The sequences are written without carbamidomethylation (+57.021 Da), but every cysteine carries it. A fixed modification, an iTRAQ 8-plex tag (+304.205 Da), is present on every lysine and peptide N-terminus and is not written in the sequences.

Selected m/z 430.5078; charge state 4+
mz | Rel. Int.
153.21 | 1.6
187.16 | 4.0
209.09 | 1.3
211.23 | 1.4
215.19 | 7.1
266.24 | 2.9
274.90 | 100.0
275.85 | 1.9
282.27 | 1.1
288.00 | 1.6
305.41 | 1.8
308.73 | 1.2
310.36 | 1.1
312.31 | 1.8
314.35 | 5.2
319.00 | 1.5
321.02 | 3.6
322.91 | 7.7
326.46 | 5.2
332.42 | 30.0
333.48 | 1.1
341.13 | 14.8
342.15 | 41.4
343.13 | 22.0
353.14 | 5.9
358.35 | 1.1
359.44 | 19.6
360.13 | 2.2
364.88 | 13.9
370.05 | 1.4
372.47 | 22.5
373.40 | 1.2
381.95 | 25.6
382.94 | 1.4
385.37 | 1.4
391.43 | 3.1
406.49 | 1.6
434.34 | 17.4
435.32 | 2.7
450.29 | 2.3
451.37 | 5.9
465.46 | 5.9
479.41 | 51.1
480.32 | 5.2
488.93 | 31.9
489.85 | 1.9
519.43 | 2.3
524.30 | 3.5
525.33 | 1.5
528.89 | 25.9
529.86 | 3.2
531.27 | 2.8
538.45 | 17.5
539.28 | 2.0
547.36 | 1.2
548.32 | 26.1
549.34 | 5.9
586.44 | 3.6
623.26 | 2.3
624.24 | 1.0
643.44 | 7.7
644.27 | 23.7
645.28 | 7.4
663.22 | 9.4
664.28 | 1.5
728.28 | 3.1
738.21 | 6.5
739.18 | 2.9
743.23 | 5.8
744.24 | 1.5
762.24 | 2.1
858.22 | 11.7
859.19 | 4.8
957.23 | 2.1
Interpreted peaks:
- 451.37: y1 +K
- 548.32: y2 +P
- 274.90: y2^2+
- 663.22: y3 +D
- 332.42: y3^2+
- 381.95: y4^2+ +V
- 488.93: y6^2+ +DV
- 538.45: y7^2+ +V
- 643.44: y9^2+ +PL
- 644.27: b3 +EPL
- 858.22: b5 +VD
- 479.41: b6^2+ +V
- 528.89: b7^2+ +V
- 434.34: b1 or y1-17
- 549.34: y2 isotope
- 664.28: y3 isotope
- 859.19: b5 isotope
Best candidate: EPLVDVVDPK (prob. 0.99)
Mods: only the fixed ones
Calculated mass: 1718.0076 Da
Precursor mass error: -3.2 ppm
Bonds covered: 8 of 9
Neutral mass: 1718.002 Da

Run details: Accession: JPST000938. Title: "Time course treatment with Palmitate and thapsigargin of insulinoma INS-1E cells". The sample originates from Rattus rattus. enzyme=trypsin. Fragmentation was carried out by CID, with LTQ Orbitrap Velos as the instrument. Fragment masses are of low resolution, good to about 0.5 m/z.